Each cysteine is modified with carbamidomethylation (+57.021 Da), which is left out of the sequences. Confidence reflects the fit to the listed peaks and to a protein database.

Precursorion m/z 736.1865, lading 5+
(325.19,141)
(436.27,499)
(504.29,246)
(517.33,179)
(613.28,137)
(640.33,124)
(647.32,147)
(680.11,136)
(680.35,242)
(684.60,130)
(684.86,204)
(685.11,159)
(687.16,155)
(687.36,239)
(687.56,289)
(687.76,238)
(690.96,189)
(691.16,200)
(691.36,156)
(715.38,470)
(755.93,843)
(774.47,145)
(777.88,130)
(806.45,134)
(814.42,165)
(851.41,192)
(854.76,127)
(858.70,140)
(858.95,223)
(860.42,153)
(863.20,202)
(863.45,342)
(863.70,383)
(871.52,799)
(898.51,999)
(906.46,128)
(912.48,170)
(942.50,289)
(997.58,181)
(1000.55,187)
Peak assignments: b3 at 325.19, y9++ at 436.27, y15+++ at 504.29, y5 at 517.33, int PVEGKE at 640.33, y15++ at 755.93, y8 at 774.47, y16++ at 806.45, y9 at 871.52, y25+++ at 912.48, b9 at 942.50
ID: LNPVGAKFDPYEHEALFHTPVEGKEPGTVALVSK - 60%
Neutral mass: 3675.896 Da

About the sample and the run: The study covers Homo sapiens and Mus musculus. The protein sample was treated with trypsin for digestion. The instrument in this experiment was Q Exactive.